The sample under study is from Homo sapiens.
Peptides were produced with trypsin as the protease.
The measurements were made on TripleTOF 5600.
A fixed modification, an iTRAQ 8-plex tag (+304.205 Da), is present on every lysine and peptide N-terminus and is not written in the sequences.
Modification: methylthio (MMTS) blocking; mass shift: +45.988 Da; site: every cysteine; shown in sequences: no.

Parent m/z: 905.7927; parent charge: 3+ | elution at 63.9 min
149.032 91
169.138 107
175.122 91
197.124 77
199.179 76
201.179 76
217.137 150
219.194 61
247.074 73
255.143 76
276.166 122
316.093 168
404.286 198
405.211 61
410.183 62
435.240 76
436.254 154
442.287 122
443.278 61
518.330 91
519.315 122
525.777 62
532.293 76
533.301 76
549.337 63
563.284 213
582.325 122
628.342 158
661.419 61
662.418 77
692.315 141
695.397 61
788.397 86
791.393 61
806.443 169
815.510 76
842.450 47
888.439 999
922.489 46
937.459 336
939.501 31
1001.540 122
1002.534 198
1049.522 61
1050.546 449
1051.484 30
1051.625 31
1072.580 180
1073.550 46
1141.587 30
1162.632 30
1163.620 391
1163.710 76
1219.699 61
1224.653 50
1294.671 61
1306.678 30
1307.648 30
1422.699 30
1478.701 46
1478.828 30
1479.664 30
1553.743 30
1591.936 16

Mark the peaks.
{"y1 +R": 175.122, "y2 +T": 276.166, "y3 +E": 405.211, "y5 +GT": 563.284, "y6 +E": 692.315, "y7 +V": 791.393, "y8 +P": 888.439, "y9 +L": 1001.540, "y10 +A": 1072.580, "y12 +SF": 1306.678, "b1 +V": 404.286, "b2 +D": 519.315, "b6": 937.459, "b7 +I": 1050.546, "b8 +I": 1163.620, "b9 +M": 1294.671, "b5-H2O": 788.397, "b11-H2O": 1478.701, "internal MD": 247.074}

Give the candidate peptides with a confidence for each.
VDGETMIIMDSFALPVEGTETR (0.99)

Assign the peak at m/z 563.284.
mz=563.284; ion=y5; description=the last 5 residues (GTETR), charge 1+

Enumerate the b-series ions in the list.
b1, b2, b6, b7, b8 and b9.

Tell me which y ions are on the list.
y1, y2, y3, y5, y6, y7, y8, y9, y10 and y12.

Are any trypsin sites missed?
No missed sites.